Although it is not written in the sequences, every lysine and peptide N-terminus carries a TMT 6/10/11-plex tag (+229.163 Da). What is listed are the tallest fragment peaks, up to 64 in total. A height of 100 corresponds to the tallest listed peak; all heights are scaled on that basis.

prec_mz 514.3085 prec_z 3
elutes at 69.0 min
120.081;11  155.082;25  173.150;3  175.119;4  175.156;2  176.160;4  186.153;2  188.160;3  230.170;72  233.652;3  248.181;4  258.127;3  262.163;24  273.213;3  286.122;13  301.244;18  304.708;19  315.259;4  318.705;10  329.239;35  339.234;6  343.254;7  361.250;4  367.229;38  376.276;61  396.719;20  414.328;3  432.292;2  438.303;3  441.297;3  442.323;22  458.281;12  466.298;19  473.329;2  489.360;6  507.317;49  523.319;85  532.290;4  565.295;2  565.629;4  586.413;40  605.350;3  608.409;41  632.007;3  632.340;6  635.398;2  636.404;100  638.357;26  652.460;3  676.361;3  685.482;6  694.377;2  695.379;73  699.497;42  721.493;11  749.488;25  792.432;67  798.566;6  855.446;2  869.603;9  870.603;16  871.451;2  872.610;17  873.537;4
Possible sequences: {"HVGLIPGMMK": "confident"}
Mods: only the fixed ones
Chemical formula: C64[13C]8H123N15[15N]2O15S2
Monoisotopic mass: 1539.9035 Da
Precursor error: +0.1 ppm
Intensity explained: 69%
Cleavages seen: 9 of 9
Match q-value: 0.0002
Protein's organism: Drosophila melanogaster
Observed mass: 1539.904 Da
Fragment ions:
PG internal 155.082
whole tag 230.170
b2++ 233.652
b3++ 262.163
PGM internal 286.122
b4++ 318.705
a1 339.234
b1 367.229
y1 376.276
y5++ 396.719
a2 438.303
b2 466.298
y2 507.317
b3 523.319
a4 608.409
b4 636.404
y3 638.357
y4 695.379
a5 721.493
b5 749.488
y5 792.432

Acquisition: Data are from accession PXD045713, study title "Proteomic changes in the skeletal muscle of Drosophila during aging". Species of origin: Drosophila melanogaster. For digestion, trypsin was used. Spectra were recorded on Orbitrap Fusion using HCD fragmentation.